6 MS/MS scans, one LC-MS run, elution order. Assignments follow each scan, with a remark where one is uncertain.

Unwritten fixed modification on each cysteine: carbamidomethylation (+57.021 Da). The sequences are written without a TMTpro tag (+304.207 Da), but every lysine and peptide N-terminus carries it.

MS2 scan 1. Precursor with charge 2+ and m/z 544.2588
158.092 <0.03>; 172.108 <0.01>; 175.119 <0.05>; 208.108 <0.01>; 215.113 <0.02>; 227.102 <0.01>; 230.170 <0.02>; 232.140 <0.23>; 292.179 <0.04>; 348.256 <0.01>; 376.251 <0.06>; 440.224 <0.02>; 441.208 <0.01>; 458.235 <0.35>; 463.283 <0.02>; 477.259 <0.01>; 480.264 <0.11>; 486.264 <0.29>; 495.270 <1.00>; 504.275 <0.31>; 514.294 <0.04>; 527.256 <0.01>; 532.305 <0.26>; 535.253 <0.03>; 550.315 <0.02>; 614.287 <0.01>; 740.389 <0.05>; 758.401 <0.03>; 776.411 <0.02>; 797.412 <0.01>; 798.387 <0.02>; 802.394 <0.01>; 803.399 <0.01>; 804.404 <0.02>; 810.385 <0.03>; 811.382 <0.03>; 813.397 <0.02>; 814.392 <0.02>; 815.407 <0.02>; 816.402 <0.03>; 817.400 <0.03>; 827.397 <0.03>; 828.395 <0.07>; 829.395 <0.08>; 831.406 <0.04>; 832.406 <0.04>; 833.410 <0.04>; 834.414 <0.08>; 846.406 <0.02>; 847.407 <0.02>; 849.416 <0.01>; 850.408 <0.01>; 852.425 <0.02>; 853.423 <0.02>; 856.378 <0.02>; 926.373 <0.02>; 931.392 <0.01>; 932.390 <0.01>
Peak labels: y1 +R at 175.119, y2 +G at 232.140, y4 +PE at 458.235, b1 +A at 376.251, b2 +S at 463.283, b5 +S[Phospho]PE at 856.378, y1-NH3 at 158.092, y2-NH3 at 215.113, y4-H2O at 440.224, y4-NH3 at 441.208, y5-H3PO4 at 527.256, y6-H3PO4 at 614.287, b3-H3PO4 at 532.305, b5-H3PO4 at 758.401, a1 at 348.256, precursor-H3PO4++ at 495.270, precursor-H2O++ at 535.253, int(PE) at 227.102
Match: ASS[Phospho]PEGR
Posterior probability: 0.99
Chemical formula: C35[13C]7H72N11[15N]2O18P | Explained intensity: 56% | Cleavages seen: 5 of 6

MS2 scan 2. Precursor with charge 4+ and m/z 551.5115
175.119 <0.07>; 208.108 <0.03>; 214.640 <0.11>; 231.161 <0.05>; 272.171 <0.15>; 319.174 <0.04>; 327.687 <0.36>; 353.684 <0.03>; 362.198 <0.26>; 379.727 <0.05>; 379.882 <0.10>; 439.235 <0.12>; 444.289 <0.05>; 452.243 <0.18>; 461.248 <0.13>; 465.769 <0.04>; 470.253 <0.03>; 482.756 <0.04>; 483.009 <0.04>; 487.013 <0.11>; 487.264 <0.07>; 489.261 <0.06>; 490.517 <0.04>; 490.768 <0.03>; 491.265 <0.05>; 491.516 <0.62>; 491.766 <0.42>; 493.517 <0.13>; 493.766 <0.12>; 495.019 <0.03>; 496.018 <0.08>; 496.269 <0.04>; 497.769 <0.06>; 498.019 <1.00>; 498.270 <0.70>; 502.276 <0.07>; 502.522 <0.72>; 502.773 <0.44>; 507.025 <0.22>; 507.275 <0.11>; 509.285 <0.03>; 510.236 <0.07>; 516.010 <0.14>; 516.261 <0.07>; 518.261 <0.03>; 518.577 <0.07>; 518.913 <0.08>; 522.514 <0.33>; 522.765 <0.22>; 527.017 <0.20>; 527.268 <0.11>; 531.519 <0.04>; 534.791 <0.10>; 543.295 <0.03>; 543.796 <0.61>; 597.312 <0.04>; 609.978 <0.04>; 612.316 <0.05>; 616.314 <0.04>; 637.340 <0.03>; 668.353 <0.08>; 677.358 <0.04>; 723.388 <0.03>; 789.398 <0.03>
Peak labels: y1 +R at 175.119, y2 +P at 272.171, y3++ +R at 214.640, y5++ +PE at 327.687, y8++ +PTS[Phospho] at 510.236, b1++ +R at 231.161, b4++ +PAE at 379.727, b6++ +AT at 465.769, b7++ +S at 509.285, y5-NH3 at 637.340, y5-NH3++ at 319.174, y6-H3PO4 at 723.388, y6-H3PO4++ at 362.198, y8-H3PO4++ at 461.248, b8-H3PO4++ at 543.796, precursor-H3PO4++++ at 527.017, precursor-H3PO4++++ isotope at 527.268
Match: RPAEATSS[Phospho]PTS[Phospho]PERPR
Posterior probability: 0.95
Chemical formula: C79[13C]7H146N26[15N]2O35P2 | Explained intensity: 24% | Cleavages seen: 9 of 15

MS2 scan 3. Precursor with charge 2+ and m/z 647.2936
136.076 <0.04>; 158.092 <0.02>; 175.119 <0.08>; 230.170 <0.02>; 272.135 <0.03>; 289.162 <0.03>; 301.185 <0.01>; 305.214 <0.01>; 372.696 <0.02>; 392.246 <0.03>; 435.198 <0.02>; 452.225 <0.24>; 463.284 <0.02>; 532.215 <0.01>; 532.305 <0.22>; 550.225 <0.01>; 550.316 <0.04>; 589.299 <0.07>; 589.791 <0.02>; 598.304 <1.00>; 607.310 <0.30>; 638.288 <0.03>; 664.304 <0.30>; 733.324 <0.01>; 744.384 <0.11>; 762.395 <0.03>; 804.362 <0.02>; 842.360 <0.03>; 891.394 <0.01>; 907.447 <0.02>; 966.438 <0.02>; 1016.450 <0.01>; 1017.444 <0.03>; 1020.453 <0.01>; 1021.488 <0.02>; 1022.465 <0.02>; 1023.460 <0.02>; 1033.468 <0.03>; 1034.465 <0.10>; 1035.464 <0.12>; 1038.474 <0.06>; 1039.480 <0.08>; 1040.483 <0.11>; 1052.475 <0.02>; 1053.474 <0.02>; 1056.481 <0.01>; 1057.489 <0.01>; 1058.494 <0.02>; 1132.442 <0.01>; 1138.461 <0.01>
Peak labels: y1 +R at 175.119, y2 +N at 289.162, y3 +Y at 452.225, y5 +PD at 664.304, b1 +S at 392.246, b2 +A at 463.284, b5 +S[Phospho]PD at 842.360, y1-NH3 at 158.092, y2-NH3 at 272.135, y3-NH3 at 435.198, y4-NH3 at 550.225, y6-H3PO4 at 733.324, y7-H3PO4 at 804.362, b3-H3PO4 at 532.305, b5-H3PO4 at 744.384, b6-H3PO4 at 907.447, b7-H3PO4 at 1021.488, precursor-H3PO4++ at 598.304, precursor-H2O++ at 638.288, imm(Y) at 136.076, intact tag at 305.214
Match: SAS[Phospho]PDYNR
Posterior probability: 0.99
Chemical formula: C45[13C]7H82N13[15N]2O21P | Explained intensity: 64% | Cleavages seen: 6 of 7

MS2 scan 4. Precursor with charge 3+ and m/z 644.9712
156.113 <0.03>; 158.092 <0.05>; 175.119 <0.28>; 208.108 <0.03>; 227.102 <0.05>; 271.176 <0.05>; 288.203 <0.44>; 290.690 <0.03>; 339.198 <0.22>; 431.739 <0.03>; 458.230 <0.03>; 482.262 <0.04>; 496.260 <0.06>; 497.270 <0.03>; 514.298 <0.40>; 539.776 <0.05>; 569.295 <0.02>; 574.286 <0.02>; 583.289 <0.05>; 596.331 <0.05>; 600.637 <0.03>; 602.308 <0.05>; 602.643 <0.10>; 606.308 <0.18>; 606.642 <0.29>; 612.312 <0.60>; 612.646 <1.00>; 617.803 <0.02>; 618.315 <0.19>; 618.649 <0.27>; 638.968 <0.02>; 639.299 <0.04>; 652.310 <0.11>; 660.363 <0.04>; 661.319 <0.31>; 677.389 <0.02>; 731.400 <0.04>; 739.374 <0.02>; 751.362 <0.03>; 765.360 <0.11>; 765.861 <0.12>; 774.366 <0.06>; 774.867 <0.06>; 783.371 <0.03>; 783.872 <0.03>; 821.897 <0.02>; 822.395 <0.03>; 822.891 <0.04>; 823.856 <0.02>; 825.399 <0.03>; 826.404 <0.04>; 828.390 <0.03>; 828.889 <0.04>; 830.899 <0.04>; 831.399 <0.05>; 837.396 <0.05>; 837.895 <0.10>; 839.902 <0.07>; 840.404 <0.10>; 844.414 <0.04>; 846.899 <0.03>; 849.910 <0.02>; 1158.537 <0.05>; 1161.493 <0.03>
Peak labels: y1 +R at 175.119, y2 +I at 288.203, y4 +PE at 514.298, b3 +RTD at 677.389, b3++ at 339.198, b5++ +AN at 431.739, b6++ +E at 496.260, b7++ +S at 539.776, b8++ +S at 583.289, y1-NH3 at 158.092, y2-NH3 at 271.176, y4-NH3 at 497.270, y8-H3PO4 at 844.414, y11-H3PO4 at 1158.537, b3-NH3 at 660.363, b4-NH3 at 731.400, b8-H2O++ at 574.286, b9-H2O++ at 617.803, b10-H3PO4++ at 661.319, b12-H3PO4++ at 774.366, precursor-H3PO4+++ at 612.312, precursor-H2O+++ at 638.968, precursor-NH3+++ at 639.299, int(PE) at 227.102, precursor-H3PO4+++ isotope at 612.646, b12-H3PO4++ isotope at 774.867
Match: RTDANESSSS[Phospho]PEIR
Posterior probability: 0.50
Alternative assignments: RTDANESS[Phospho]SSPEIR - 0.25; RTDANESSS[Phospho]SPEIR - 0.20
The doubt is over which residue is modified.

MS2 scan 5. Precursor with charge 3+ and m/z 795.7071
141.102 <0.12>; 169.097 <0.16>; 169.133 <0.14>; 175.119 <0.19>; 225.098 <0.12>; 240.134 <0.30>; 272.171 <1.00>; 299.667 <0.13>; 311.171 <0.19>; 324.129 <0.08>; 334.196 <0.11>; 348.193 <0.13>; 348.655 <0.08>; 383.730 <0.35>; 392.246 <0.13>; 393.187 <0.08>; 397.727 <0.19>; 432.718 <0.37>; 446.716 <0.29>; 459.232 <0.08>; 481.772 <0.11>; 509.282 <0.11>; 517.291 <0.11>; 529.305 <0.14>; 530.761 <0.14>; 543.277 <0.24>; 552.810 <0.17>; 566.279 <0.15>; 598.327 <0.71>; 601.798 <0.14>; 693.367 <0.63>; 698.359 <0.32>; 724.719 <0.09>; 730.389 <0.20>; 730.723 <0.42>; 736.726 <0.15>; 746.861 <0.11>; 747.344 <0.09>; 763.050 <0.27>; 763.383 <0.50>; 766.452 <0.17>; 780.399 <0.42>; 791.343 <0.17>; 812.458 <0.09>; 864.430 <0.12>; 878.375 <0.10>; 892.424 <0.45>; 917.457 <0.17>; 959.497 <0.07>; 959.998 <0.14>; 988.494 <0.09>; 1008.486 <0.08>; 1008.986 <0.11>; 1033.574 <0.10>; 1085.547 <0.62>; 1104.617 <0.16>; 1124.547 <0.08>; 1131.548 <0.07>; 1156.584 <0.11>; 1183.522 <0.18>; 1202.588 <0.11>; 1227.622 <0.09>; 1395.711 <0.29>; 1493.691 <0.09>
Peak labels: y1 +R at 175.119, y2 +P at 272.171, y7 at 791.343, y8 +S at 878.375, y11 +PAH at 1183.522, y15 at 1493.691, y15++ at 747.344, b1 +S at 392.246, b2 +H at 529.305, b3++ +S[Phospho] at 348.655, b5 +PV at 892.424, b5++ at 446.716, b7++ +PA at 530.761, b8 +A at 1131.548, b8++ at 566.279, b9 +A at 1202.588, b9++ at 601.798, y5-H3PO4 at 509.282, y7-H3PO4 at 693.367, y8-H3PO4 at 780.399, y9-H3PO4 at 917.457, y9-H3PO4++ at 459.232, y10-H3PO4 at 988.494, y11-H3PO4 at 1085.547, y11-H3PO4++ at 543.277, y12-H3PO4 at 1156.584, y13-H3PO4 at 1227.622, y15-H3PO4 at 1395.711, y15-H3PO4++ at 698.359, b3-H3PO4 at 598.327, b3-H3PO4++ at 299.667, b4-H3PO4++ at 348.193, b5-H3PO4++ at 397.727, b7-H3PO4++ at 481.772, b8-H3PO4 at 1033.574, b8-H3PO4++ at 517.291, b9-H3PO4 at 1104.617, b9-H3PO4++ at 552.810, b18-H3PO4++ at 1008.486, a5 at 864.430, precursor-H3PO4+++ at 763.050, int(PA-CO) at 141.102, int(PA) at 169.097, int(HS) at 225.098, int(PAA) at 240.134, int(PAAA) at 311.171, int(PAHS) at 393.187, precursor-H3PO4+++ isotope at 763.383, b18-H3PO4++ isotope at 1008.986
Match: SHS[Phospho]PVPAAAPAHSPSPAS[Phospho]PR
Posterior probability: 0.95
Chemical formula: C91[13C]7H156N28[15N]2O35P2 | Explained intensity: 80% | Cleavages seen: 11 of 19

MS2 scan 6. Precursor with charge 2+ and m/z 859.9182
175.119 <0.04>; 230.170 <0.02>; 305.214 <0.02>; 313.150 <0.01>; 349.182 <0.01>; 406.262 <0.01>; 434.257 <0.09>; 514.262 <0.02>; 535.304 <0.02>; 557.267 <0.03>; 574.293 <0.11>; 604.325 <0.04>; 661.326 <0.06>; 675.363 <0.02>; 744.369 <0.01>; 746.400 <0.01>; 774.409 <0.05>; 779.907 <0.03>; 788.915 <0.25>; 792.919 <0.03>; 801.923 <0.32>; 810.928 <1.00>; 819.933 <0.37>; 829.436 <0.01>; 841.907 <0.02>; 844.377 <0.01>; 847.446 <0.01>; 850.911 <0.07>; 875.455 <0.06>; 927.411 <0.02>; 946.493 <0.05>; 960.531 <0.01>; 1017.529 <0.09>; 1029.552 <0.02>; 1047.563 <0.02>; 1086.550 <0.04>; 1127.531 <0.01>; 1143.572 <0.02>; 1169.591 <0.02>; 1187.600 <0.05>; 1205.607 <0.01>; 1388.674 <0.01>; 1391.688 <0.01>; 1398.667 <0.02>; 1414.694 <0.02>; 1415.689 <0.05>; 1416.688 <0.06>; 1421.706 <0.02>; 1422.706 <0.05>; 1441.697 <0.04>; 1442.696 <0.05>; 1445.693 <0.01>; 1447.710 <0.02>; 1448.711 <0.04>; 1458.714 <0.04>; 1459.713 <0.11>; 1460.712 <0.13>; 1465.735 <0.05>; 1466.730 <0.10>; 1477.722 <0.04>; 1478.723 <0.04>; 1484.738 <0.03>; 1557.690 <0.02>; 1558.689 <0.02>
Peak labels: y1 +R at 175.119, y3 +SS at 349.182, y6 +PGA at 574.293, y7 +S at 661.326, y8 +L at 774.409, y9 +T at 875.455, y10 +A at 946.493, y11 +A at 1017.529, b1 +E at 434.257, b2 +T at 535.304, b5 +S[Phospho]AA at 844.377, y6-NH3 at 557.267, y12-H3PO4 at 1086.550, y13-H3PO4 at 1187.600, b3-H3PO4 at 604.325, b4-H3PO4 at 675.363, b5-H3PO4 at 746.400, b6-H3PO4 at 847.446, b6-H2O at 927.411, b7-H3PO4 at 960.531, b8-H3PO4 at 1047.563, b8-H2O at 1127.531, a1 at 406.262, precursor-H3PO4++ at 810.928, precursor-H2O++ at 850.911, int(SPGA) at 313.150, intact tag at 305.214
Match: ETS[Phospho]AATLSPGASSR
Posterior probability: 0.99
Chemical formula: C61[13C]7H117N18[15N]2O29P | Explained intensity: 48% | Cleavages seen: 10 of 13

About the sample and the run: The sample was prepared from Homo sapiens. The study builds a human iPSC-derived sensory neuron model of paclitaxel-induced axon degeneration and screens kinase inhibitors for neuroprotection, identifying STE20 kinases (MAP4K4, MINK1, TNIK) as targets. This dataset holds the 24 high-pH reversed-phase fractions of one TMTpro 18plex phosphoproteome multiplex, in which the compared conditions are mixed within each run. SDS lysis, reduction/alkylation, methanol/chloroform precipitation, Lys-C/trypsin digestion, Fe-NTA phosphopeptide enrichment, TMTpro 18plex labelling, high-pH reversed-phase fractionation into 24 fractions, LC-MS/MS on Orbitrap Ascend. Conditions of this sample: run type: fraction series; extract: Fe-NTA phosphopeptide enrichment; fraction: 7. The proteins underwent trypsin digestion. Fragment spectra were generated by HCD and measured on Orbitrap Ascend.